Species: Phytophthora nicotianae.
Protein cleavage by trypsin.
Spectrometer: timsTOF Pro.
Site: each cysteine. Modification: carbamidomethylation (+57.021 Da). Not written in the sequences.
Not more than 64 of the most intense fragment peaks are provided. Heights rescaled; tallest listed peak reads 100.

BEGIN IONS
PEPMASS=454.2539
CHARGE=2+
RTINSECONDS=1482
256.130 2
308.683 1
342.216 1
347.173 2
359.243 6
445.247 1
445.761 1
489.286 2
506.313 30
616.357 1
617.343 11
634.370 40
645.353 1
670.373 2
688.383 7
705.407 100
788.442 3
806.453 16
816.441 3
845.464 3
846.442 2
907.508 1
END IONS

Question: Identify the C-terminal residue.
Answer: Arginine, written R.

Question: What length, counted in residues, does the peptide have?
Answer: A total of 8 residues.

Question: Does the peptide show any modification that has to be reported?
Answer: No, none.

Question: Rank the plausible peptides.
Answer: TTAQFALR 99%

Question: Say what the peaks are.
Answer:
256.130	b3-H2O
342.216	y3-NH3
347.173	int AQF
359.243	y3
445.247	precursor-H2O++
489.286	y4-NH3
506.313	y4
617.343	y5-NH3
634.370	y5
688.383	y6-NH3
705.407	y6
788.442	y7-H2O
806.453	y7
907.508	precursor

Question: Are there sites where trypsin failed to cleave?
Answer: Missed sites: 0.

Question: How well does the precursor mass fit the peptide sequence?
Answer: Taking 454.2534 as the calculated m/z, the error equals +1.0 ppm.

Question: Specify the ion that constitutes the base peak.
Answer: Ion y6 is the peak at m/z 705.407: the last 6 residues (AQFALR), charge 1+.